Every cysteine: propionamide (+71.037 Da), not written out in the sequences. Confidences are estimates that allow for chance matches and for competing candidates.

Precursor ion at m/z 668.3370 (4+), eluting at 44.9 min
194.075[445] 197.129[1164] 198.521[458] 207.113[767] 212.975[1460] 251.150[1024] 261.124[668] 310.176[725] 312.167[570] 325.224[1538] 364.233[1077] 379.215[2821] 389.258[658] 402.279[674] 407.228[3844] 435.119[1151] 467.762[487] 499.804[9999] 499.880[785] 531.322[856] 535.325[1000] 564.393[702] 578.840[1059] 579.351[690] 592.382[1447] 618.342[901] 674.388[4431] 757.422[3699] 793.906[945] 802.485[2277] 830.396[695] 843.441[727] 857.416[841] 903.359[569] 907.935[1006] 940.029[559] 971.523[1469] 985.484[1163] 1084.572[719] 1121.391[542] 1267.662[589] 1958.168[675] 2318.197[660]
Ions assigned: 379.215 y6++, 402.279 y3, 531.322 y4, 757.422 y6, 793.906 y14++, 843.441 y15++, 857.416 b8, 907.935 b17++, 985.484 b9
Potential peptides:
1) LDAGHTVYQVSEAEKDAVPEEVKR | 0.90
PTMs: none; Formula: C115H184N32O41; Calculated monoisotopic mass: 2669.3297 Da; Mass error: -4.0 ppm; Matched intensity: 22%; Bond coverage: 7 of 23; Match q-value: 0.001; Protein: von Willebrand factor A domain-containing protein 8 (VWA8, F1MIM5); Residues: 1558-1581; Protein's organism: Bos taurus; Observed mass: 2669.319 Da; Order not shown by the fragments: L1-Y8, S11-A17, P19-E20, V22-R24

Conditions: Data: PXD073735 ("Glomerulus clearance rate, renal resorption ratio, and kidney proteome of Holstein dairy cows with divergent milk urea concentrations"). The sample comes from Bos taurus. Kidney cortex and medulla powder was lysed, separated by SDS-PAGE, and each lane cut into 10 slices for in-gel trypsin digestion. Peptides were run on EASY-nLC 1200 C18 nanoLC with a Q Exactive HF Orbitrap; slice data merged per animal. Sample details: strain: German Holstein; material: kidney cortex and medulla; medium: total mixed ration, 15% crude protein. Proteolysis was carried out with trypsin. MS/MS acquired on Q Exactive HF.